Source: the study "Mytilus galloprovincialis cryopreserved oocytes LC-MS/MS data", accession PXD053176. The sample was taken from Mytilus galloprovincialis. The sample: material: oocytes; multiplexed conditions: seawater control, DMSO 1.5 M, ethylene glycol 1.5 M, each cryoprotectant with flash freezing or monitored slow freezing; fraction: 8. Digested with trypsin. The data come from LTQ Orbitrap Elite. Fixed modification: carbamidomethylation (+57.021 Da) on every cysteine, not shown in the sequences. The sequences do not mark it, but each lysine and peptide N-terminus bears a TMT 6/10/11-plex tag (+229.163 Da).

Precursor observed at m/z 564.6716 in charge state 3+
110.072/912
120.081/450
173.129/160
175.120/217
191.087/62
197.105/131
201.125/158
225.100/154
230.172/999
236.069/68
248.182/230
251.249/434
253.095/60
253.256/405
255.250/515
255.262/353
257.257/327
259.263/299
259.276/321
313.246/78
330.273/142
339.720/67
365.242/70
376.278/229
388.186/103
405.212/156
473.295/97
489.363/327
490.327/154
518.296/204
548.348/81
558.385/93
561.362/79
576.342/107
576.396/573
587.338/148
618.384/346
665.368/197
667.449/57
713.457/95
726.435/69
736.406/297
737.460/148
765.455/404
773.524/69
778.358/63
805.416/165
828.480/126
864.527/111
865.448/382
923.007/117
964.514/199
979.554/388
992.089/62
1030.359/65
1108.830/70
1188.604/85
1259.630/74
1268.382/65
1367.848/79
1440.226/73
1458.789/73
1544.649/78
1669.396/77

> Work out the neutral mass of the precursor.
From (m/z − 1.00728) × 3 we get 1690.993 Da.

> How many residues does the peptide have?
11 residues.

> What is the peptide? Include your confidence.
1. FLAGFVDHSLK 99%

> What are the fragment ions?
110.072 [imm(H)] | 120.081 [imm(F)] | 230.172 [cleaved tag] | 376.278 [y1+] | 489.363 [y2+] | 490.327 [b2+] | 558.385 [y3-H2O+] | 561.362 [b3+] | 576.396 [y3+] | 618.384 [b4+] | 713.457 [y4+] | 737.460 [a5+] | 765.455 [b5+] | 828.480 [y5+] | 864.527 [b6+] | 979.554 [b7+]

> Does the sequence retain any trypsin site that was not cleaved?
No missed cleavages.

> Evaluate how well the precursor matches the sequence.
That is an error of +6.9 ppm, since the calculated m/z is 564.6677.

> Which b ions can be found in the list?
b2, b3, b4, b5, b6 and b7.

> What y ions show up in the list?
y1, y2, y3, y4 and y5.